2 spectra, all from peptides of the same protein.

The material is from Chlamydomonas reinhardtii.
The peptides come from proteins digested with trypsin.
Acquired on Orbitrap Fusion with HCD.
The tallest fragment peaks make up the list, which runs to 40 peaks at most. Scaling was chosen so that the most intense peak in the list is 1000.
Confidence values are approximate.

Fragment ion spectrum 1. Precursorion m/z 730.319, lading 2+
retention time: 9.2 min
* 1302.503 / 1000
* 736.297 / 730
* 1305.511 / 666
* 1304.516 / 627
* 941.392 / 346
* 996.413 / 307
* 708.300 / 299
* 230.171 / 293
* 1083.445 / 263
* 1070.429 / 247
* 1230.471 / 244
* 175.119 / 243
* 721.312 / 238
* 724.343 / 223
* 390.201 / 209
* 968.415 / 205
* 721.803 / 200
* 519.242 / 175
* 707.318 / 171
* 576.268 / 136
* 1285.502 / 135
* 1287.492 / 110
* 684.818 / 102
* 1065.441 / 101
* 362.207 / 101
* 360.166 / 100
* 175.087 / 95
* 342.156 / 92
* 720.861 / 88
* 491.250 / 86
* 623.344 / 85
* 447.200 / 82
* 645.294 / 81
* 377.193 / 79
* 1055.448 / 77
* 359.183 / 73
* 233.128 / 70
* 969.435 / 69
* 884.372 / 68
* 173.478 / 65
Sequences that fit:
#1 (+229.16)-C(+57.02)EGC(+57.02)PYSW(+15.99)R (prob. 90%)
Annotation:
175.12: y1+
230.17: tag ion
359.18: y2-H2O+
360.17: y2-NH3+
362.21: a1+
377.19: y2+
390.20: b1+
447.20: y3-NH3+
491.25: a2+
519.24: b2+
576.27: b3+
707.32: y5-NH3+
708.30: a4+
721.31: prec-H2O++
721.80: prec-NH3++
724.34: y5+
736.30: b4+
884.37: y6+
941.39: y7+
968.42: a6+
996.41: b6+
1055.45: a7+
1065.44: b7-H2O+
1070.43: y8+
1083.45: b7+

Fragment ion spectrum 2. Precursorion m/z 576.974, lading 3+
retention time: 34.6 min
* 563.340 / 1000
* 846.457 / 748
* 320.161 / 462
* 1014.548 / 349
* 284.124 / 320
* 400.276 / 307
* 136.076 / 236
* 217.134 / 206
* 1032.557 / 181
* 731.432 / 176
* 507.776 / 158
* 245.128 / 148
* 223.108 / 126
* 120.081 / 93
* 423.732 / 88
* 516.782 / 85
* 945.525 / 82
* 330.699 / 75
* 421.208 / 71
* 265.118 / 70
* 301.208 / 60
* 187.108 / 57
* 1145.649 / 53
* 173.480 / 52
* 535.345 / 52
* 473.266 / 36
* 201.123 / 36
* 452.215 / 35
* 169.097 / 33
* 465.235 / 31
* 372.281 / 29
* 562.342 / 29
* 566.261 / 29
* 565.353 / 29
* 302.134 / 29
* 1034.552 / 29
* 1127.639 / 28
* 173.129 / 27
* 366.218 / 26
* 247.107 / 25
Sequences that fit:
#1 (+229.16)-AVYPADVSIYTPFG (prob. 99%)
Annotation:
120.08: imm(F)
136.08: imm(Y)
169.10: internal-PA
173.13: internal-SI-CO
187.11: internal-VS
201.12: internal-SI
217.13: internal-PF-CO
223.11: y2+
245.13: internal-PF
247.11: internal-YT-H2O
265.12: internal-YT
284.12: internal-PAD
301.21: b1+
302.13: internal-DVS
320.16: y3+
372.28: a2+
400.28: b2+
421.21: y4+
465.24: internal-SIYT
535.35: a3+
563.34: b3+
566.26: y5-H2O+
731.43: b5+
846.46: b6+
945.53: b7+
1014.55: b8-H2O+
1032.56: b8+
1127.64: b9-H2O+
1145.65: b9+

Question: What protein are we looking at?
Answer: Flagellar associated protein (CHLRE_02g077800v5, A0A2K3E0C1).

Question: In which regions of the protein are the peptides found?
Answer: CEGCPYSWR (654-662), AVYPADVSIYTPFG (796-809).

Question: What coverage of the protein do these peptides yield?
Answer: The sequence coverage is 23 of 813 residues, equal to 3%.